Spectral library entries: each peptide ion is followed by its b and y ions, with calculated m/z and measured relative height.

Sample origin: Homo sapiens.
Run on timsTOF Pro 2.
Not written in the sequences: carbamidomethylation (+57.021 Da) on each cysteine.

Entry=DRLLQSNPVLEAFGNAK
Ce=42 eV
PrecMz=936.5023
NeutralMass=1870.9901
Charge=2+
m/z, Rel. Int., assignment
389.21, 1.000, y4
536.28, 0.375, y5
713.39, 0.656, b6
736.36, 0.188, y7
827.44, 0.859, b7
1023.56, 0.625, b9
1136.64, 0.156, b10
1159.61, 0.625, y11
1483.79, 0.641, b13

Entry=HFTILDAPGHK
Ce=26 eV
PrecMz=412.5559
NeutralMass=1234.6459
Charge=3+
m/z, Rel. Int., assignment
284.17, 0.163, y2
285.13, 1.000, b2
341.19, 0.256, y3
386.18, 0.217, b3
438.25, 0.791, y4
476.27, 0.209, y9++
499.27, 0.488, b4
509.28, 0.837, y5
545.28, 0.395, b10++
612.35, 0.093, b5
624.31, 0.380, y6
727.38, 0.178, b6
737.39, 0.186, y7

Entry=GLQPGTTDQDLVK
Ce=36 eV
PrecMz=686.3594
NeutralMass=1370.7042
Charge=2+
m/z, Rel. Int., assignment
359.27, 0.153, y3
396.22, 0.177, b4
453.25, 1.000, b5
474.29, 0.118, y4
554.29, 0.577, b6
602.35, 0.518, y5
717.38, 0.271, y6
818.43, 0.694, y7
919.47, 0.282, y8
976.49, 0.118, y9
1073.55, 0.565, y10

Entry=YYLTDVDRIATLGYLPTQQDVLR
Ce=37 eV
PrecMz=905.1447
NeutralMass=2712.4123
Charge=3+
m/z, Rel. Int., assignment
327.13, 0.406, b2
440.22, 0.242, b3
478.76, 1.000, y8++
502.30, 0.110, y4
535.30, 0.549, y9++
605.81, 0.450, b10++
656.33, 0.505, b11++
712.87, 0.297, b12++
741.39, 0.604, b13++
758.42, 0.231, y6
822.92, 0.517, b14++
859.46, 0.319, y7
956.52, 0.703, y8
1069.60, 0.110, y9
1087.08, 0.692, y19++
1139.57, 0.143, b9
1194.15, 0.505, y21++
1232.66, 0.253, y10
1311.66, 0.385, b11
1481.76, 0.110, b13

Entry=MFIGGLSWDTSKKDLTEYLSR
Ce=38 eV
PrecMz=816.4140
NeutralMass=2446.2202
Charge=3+
m/z, Rel. Int., assignment
279.12, 0.319, b2
375.24, 0.380, y3
392.20, 0.144, b3
449.22, 0.134, b4
538.30, 0.310, y4
562.80, 0.208, y9++
667.34, 0.218, y5
706.36, 0.056, b7
720.89, 0.107, y12++
768.39, 0.241, y6
778.40, 0.199, y13++
871.44, 0.269, y14++
881.47, 0.120, y7
914.96, 0.407, y15++
971.50, 0.218, y16++
996.50, 0.097, y8
1000.01, 0.167, y17++
1028.52, 1.000, y18++
1085.06, 0.352, y19++
1124.59, 0.130, y9
1158.60, 0.171, y20++
1339.72, 0.051, y11
1440.77, 0.051, y12
1566.76, 0.051, b14

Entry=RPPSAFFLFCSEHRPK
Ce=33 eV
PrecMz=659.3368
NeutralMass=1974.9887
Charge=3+
m/z, Rel. Int., assignment
269.17, 0.248, y4++
400.27, 0.284, y3
402.21, 0.447, b7++
438.25, 0.142, b4
457.22, 0.660, y7++
458.76, 0.738, b8++
509.28, 0.489, b5
530.75, 0.724, y8++
532.29, 0.326, b9++
537.33, 0.305, y4
587.30, 0.362, y9++
612.31, 0.362, b10++
656.35, 0.277, b6
666.37, 0.156, y5
753.40, 0.468, y6
803.42, 1.000, b7
866.92, 0.390, b14++
910.45, 0.163, y15++
913.43, 0.184, y7
915.45, 0.071, b15++
916.50, 0.376, b8
1060.50, 0.411, y8
1063.57, 0.234, b9
1173.58, 0.156, y9
1223.60, 0.078, b10
1320.65, 0.071, y10
1625.79, 0.071, y13

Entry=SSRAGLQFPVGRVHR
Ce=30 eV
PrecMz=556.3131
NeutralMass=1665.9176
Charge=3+
m/z, Rel. Int., assignment
402.21, 0.133, b4
410.75, 0.360, y7++
484.28, 0.147, y8++
572.32, 0.467, b6
633.36, 0.733, y11++
668.88, 0.360, y12++
678.38, 1.000, b13++
700.37, 0.733, b7
746.91, 0.320, b14++

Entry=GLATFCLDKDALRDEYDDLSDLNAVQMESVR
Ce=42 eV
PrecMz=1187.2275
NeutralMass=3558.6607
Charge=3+
m/z, Rel. Int., assignment
878.41, 0.306, b8
919.47, 0.583, y8
1146.59, 0.722, y10
1264.09, 0.778, b22++
1461.75, 1.000, b13
1535.71, 0.556, y26++
1535.71, 0.278, b27++
1576.76, 0.583, y14

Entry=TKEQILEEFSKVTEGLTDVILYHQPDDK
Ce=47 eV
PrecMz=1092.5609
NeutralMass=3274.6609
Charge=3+
m/z, Rel. Int., assignment
474.22, 0.318, y4
600.34, 0.242, b5
602.28, 0.697, y5
713.42, 0.167, b6
739.34, 0.348, y6
767.41, 0.864, b13++
831.93, 0.394, b14++
902.40, 0.197, y7
916.99, 0.364, b16++
1015.48, 0.151, y8
1025.02, 1.000, b18++
1074.56, 0.636, b19++
1131.10, 0.394, b20++
1187.64, 0.182, b21++
1217.61, 0.348, y21++
1459.25, 0.167, y25++
1507.77, 0.167, b26++

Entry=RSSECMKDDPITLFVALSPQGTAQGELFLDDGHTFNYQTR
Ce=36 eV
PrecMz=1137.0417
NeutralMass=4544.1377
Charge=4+
m/z, Rel. Int., assignment
562.27, 0.471, y9++
660.29, 0.357, b11++
677.29, 0.514, y11++
828.40, 0.886, y6
840.89, 1.000, b14++
982.48, 0.500, b17++
1026.00, 0.643, b18++
1056.49, 0.486, y18++
1135.53, 0.614, y20++
1138.56, 0.729, b20++
1248.08, 0.586, y22++
1348.14, 0.543, y24++
1383.66, 0.300, y25++
1540.25, 0.814, b28++

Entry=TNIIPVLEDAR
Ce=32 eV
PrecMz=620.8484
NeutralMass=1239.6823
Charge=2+
m/z, Rel. Int., assignment
216.10, 0.590, b2
246.16, 0.173, y2
329.18, 0.741, b3
361.18, 0.151, y3
442.27, 0.281, b4
490.23, 0.266, y4
603.31, 0.770, y5
702.38, 0.302, y6
799.43, 1.000, y7
912.51, 0.317, y8
1025.60, 0.367, y9

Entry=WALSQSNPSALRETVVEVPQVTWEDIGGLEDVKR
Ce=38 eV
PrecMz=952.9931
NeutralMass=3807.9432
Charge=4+
m/z, Rel. Int., assignment
371.21, 0.549, b3
517.31, 0.471, y4
586.30, 0.902, b5
673.33, 0.902, b6
759.44, 0.196, y6
787.37, 0.882, b7
873.48, 0.490, y8
934.98, 1.000, b17++
986.56, 0.196, y9
1042.50, 0.471, b10
1134.60, 0.235, y20++